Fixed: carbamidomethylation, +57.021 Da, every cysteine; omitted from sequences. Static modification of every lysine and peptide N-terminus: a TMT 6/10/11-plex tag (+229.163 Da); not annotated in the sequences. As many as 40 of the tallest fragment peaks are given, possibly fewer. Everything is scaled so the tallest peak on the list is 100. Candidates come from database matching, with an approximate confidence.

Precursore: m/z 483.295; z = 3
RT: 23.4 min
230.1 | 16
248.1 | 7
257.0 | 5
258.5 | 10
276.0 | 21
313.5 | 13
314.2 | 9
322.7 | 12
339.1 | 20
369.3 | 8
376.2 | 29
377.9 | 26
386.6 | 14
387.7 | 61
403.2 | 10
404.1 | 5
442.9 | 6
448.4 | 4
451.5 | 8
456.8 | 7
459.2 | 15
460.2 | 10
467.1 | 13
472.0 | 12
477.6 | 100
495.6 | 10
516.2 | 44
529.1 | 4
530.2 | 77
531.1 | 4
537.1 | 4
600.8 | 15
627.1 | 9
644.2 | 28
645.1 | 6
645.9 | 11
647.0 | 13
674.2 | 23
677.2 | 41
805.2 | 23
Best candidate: VNSLVCLGK
Estimated confidence: 45%
Other contenders: none of these, 55%
Neutral mass: 1446.863 Da
Interpreted peaks:
530.2 b3
376.2 y1
805.2 y5
403.2 y5++
531.1 b3 M+1

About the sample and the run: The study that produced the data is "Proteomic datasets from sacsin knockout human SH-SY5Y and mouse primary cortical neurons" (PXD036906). Source organism: Mus musculus. enzyme=trypsin. Fragmentation: CID. Fragments were measured at unit resolution, so match them within 0.5 m/z.